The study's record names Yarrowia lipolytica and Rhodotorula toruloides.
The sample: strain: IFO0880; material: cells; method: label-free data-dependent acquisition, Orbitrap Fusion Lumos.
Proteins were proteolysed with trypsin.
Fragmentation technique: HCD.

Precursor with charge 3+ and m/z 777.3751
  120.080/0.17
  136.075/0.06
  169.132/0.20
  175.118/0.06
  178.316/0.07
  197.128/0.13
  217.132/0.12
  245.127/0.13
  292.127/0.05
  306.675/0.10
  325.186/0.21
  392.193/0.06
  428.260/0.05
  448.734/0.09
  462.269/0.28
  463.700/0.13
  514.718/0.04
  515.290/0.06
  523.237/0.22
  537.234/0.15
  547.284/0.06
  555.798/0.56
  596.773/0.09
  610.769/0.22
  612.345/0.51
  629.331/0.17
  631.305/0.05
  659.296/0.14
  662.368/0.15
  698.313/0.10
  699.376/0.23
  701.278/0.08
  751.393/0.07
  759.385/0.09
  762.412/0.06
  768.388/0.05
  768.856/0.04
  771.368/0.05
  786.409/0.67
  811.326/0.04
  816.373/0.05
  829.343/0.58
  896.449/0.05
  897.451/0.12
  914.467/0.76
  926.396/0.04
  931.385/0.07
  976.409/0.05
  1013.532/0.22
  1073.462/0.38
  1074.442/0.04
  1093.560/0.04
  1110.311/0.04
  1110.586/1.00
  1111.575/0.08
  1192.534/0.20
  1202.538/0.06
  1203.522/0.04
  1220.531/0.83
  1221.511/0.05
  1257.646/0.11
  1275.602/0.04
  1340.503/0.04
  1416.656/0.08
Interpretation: SSSSSHQQPFFPVQSSPSGPVR, probability 0.99
Mods: none
Molecular formula: C101H152N30O34
Mass error: -2.3 ppm
Explained intensity: 82%
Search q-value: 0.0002
Specificity: one end was not made by the enzyme
Stretches of unproven order: S1-Q7, G19-V21
Fragment annotation: 120.080 (imm F), 169.132 (internal-PV-CO), 175.118 (y1), 197.128 (internal-PV), 217.132 (internal-PF-CO), 245.127 (internal-PF), 306.675 (y6++), 325.186 (internal-PVQ), 392.193 (internal-PFF), 428.260 (y4), 448.734 (y9-H2O++), 463.700 (b9++), 515.290 (y5), 537.234 (b10++), 547.284 (y11-NH3++), 555.798 (y11++), 610.769 (b11++), 612.345 (y6), 629.331 (y12++), 659.296 (b12++), 699.376 (y7), 701.278 (b7), 751.393 (y14++), 771.368 (precursor-H2O+++), 786.409 (y8), 811.326 (b8-H2O), 816.373 (b15++), 829.343 (b8), 896.449 (y9-H2O), 914.467 (y9), 926.396 (b9), 1013.532 (y10), 1073.462 (b10), 1093.560 (y11-NH3), 1110.586 (y11), 1192.534 (a11), 1220.531 (b11), 1257.646 (y12), 1416.656 (b13)